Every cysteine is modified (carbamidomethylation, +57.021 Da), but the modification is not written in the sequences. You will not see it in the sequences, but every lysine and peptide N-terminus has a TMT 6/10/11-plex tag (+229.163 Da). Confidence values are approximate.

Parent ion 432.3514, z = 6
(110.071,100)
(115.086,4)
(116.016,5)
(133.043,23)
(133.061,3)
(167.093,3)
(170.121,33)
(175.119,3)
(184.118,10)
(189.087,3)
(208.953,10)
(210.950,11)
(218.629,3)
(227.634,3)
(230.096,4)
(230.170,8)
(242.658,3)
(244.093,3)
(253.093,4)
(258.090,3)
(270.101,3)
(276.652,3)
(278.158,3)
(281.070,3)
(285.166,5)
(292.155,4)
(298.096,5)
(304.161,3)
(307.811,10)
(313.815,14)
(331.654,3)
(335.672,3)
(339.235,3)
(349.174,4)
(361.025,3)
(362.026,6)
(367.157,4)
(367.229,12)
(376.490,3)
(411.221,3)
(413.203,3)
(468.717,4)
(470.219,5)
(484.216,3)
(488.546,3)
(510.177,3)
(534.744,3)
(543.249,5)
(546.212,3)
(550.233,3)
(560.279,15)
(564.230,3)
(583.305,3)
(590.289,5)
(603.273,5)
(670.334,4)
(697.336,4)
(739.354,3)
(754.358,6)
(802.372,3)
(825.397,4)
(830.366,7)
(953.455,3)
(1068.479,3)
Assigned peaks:
| m/z | ion |
|---|---|
| 304.161 | y2 |
| 560.279 | y4 |
| 697.336 | y5 |
| 349.174 | y5++ |
| 754.358 | y6 |
| 825.397 | y7 |
| 413.203 | y7++ |
| 953.455 | y8 |
| 1068.479 | y9 |
| 534.744 | y9++ |
| 603.273 | y10++ |
| 367.229 | b1 |
| 184.118 | b1++ |
| 227.634 | b2++ |
| 583.305 | b3 |
| 292.155 | b3++ |
| 670.334 | b4 |
| 335.672 | b4++ |
| 830.366 | b5 |
| 484.216 | b6++ |
| 564.230 | b7++ |
| 376.490 | b7+++ |
| 546.212 | b11+++ |
| 543.249 | y4-NH3 |
| 468.717 | y8-NH3++ |
| 218.629 | b2-H2O++ |
| 339.235 | a1 |
| 802.372 | a5 |
| 230.096 | internal CP-CO |
| 244.093 | internal DQ |
| 253.093 | internal HD |
| 258.090 | internal CP |
| 270.101 | internal CH-CO |
| 285.166 | internal QR |
| 298.096 | internal CH |
| 510.177 | internal PCHD |
| 110.071 | imm(H) |
| 133.043 | imm(C(cam)) |
| 230.170 | tag ion |
First choice: HSESCHCPCHDQAGHQQRE
Confidence in the match: near certain, 99%
Molecular formula: C98[13C]4H154N37[15N]O36S3
Theoretical neutral mass: 2588.0655 Da
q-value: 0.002
Termini: one end was not made by the enzyme
Order not fixed by the main ion series: P8-C9, R18-E19

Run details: Source species: Mus musculus. Tissue-resolved proteome and N-glycoproteome atlas of adult male and female C57BL/6N mice across many tissues. Each tissue was analysed as a TMT 11-plex set of five males and five females plus a pooled reference. Enzymatic digestion was performed using trypsin. The mass spectrometer used was Orbitrap Exploris 240, with HCD as the fragmentation method.